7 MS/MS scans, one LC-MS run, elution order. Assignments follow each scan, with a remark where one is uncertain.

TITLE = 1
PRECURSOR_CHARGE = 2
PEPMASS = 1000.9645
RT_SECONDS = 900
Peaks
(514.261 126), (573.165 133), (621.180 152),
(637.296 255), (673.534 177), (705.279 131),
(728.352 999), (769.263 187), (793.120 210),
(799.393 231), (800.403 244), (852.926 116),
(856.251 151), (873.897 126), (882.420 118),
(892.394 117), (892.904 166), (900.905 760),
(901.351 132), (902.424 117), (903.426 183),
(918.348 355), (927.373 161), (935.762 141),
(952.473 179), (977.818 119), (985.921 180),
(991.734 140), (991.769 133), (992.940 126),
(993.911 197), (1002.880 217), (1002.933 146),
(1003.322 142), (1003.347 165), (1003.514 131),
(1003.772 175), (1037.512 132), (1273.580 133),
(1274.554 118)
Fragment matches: {"b7": 728.352, "y16++": 900.905, "y11++": 637.296, "y7": 799.393, "y11": 1273.580, "b10-H2O": 1003.514, "y8-H3PO4": 882.420, "y16-NH3++": 892.394}
Sequences that fit:
#1 VTPSQSQPPVT[Phospho]PSQSQPR (55%)

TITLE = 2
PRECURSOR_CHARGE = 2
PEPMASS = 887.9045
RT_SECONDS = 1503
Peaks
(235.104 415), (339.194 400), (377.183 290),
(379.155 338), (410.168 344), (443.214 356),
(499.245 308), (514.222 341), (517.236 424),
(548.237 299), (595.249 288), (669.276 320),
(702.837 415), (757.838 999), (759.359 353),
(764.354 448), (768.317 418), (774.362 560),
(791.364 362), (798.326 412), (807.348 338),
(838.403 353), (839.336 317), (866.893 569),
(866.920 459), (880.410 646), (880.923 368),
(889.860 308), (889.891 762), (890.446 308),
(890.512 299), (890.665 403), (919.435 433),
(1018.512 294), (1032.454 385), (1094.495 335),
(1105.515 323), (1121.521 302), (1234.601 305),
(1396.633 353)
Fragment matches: {"y7": 919.435, "b4": 379.155, "y8": 1018.512}
Sequences that fit:
#1 YSGAYGASVSDEELK[Carbamyl]R (40%)

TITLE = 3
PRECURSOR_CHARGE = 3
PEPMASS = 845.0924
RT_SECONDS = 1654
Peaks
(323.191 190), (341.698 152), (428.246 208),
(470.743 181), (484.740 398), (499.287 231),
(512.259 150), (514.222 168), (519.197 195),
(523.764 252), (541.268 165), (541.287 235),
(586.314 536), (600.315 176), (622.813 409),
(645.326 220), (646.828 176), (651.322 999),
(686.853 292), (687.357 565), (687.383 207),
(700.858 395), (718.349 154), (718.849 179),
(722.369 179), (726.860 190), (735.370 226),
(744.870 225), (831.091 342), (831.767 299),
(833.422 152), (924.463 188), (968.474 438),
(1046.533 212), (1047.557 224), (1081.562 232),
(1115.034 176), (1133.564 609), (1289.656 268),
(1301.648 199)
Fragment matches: {"b11++": 651.322, "y11": 1133.564, "y7": 687.357, "y6": 586.314, "b8": 968.474, "b10++": 622.813, "b8++": 484.740, "b12++": 700.858, "y13": 1289.656, "y10++": 523.764, "b9++": 541.287, "b9": 1081.562, "y5": 499.287, "b13-H2O++": 735.370, "y13++": 645.326, "y10": 1046.533, "y4": 428.246, "b11": 1301.648, "y14++": 726.860, "y14-NH3++ M+1": 718.849, "y14-NH3++": 718.349}
Sequences that fit:
#1 AHLKPYEEIYGVSSTK[Carbamyl]TSAPSPK (40%)

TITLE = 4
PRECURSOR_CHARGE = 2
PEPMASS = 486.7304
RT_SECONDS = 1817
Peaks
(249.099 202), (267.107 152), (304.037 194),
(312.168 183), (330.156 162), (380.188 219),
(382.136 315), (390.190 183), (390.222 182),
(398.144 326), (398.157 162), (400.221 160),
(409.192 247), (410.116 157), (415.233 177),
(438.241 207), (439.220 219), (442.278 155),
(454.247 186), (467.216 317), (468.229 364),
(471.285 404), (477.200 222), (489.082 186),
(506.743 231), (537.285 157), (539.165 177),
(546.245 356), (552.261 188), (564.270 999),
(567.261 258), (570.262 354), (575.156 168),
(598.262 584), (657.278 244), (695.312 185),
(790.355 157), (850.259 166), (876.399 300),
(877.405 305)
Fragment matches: {"b5": 564.270, "y4": 546.245, "y3": 409.192, "y5-H2O": 657.278, "b6": 695.312}
Sequences that fit:
#1 PSLEHMMK (25%)

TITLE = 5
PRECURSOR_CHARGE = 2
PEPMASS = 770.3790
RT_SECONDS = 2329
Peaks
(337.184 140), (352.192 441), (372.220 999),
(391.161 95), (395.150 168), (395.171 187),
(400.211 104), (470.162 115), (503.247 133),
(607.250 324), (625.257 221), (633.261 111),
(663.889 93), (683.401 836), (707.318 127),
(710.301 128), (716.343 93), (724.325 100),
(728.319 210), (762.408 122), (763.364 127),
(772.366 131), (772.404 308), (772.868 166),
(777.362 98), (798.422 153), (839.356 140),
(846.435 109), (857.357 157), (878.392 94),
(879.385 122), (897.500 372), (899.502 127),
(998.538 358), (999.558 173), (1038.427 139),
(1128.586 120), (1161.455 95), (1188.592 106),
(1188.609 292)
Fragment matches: {"y3": 372.220, "y6": 683.401, "y8": 897.500, "y9": 998.538, "b5-H2O": 625.257, "int(PWETVD)": 728.319, "b3-H2O": 395.171, "b7": 857.357, "y7": 798.422, "b7-H2O": 839.356, "b6-H2O": 724.325}
Sequences that fit:
#1 EPWETVDPTIPQK (90%)
Modified residues: none | Theoretical neutral mass: 1538.7617 Da | Precursor mass error: -11.8 ppm | Explained intensity: 46% | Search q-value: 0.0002

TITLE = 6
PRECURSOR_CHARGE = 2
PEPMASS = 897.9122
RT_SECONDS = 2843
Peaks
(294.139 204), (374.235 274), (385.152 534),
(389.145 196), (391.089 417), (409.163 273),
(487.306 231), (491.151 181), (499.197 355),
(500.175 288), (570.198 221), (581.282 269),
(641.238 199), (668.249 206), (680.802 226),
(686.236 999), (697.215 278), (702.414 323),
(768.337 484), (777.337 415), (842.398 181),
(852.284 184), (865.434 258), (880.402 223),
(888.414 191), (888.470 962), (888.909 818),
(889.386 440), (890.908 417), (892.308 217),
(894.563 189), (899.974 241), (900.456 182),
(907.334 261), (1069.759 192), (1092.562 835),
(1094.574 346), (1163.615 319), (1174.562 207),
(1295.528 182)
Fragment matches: {"b6-NH3": 686.236, "y8": 888.470, "y10": 1092.562, "prec-H2O++": 888.909, "b3-NH3": 385.152, "y14-H2O++": 768.337, "prec-NH3++": 889.386, "int(C[Carbamidomethyl]DN[Deamidated])": 391.089, "y14++": 777.337, "b4-H2O": 499.197, "y6": 702.414, "y11": 1163.615, "b4-NH3": 500.175, "y3": 374.235, "int(LC[Carbamidomethyl]D)": 389.145}
Sequences that fit:
#1 QLC[Carbamidomethyl]DN[Deamidated]AGFDATNILNK (85%)
Modified residues: carbamidomethylation on C3 and deamidation on N5 | Theoretical neutral mass: 1793.8254 Da | Precursor mass error: -8.7 ppm | Explained intensity: 57% | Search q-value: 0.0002

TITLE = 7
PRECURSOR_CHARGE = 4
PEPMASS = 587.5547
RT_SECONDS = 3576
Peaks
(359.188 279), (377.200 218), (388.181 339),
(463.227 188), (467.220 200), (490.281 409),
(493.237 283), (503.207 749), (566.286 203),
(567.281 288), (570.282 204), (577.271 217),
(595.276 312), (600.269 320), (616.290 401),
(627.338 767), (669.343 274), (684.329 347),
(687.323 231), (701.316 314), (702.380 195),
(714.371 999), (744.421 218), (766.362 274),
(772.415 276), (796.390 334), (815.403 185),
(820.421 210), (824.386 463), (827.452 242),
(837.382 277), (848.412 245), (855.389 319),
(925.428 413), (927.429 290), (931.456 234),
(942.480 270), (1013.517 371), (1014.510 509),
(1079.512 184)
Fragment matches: {"y6": 714.371, "y5": 627.338, "y4": 490.281, "y9": 1013.517, "y3-H2O": 359.188, "b7": 772.415, "y13++": 669.343, "y8": 942.480, "y7": 827.452, "a7": 744.421, "y3": 377.200, "b5-H2O": 570.282, "int(SHIE)": 467.220, "y8-NH3++": 463.227, "y16-NH3++": 815.403}
Sequences that fit:
#1 LT[Dehydrated]LYDIAHTPGVAADLSHIETK (20%)
#2 LTLYD[Dehydrated]IAHTPGVAADLSHIETK (10%)
#3 LTLYDIAHT[Dehydrated]PGVAADLSHIETK (5%)

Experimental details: The study asks how antifreeze protein III (AFP III) protects cynomolgus macaque sperm during cryopreservation. Sperm proteomes of three groups were compared: fresh sperm, sperm frozen-thawed without AFP III, and sperm frozen-thawed with 0.1 µg/ml AFP III. Washed sperm were sonicated in lysis buffer, and protein was quantified by BCA and digested with trypsin. Peptides were separated on a 25 cm C18 column with a nanoElute UHPLC and analysed label-free on a timsTOF Pro in PASEF mode. Sample conditions: organism: Macaca fascicularis; material: sperm. Enzyme used for proteolysis: trypsin. The instrument used was timsTOF Pro.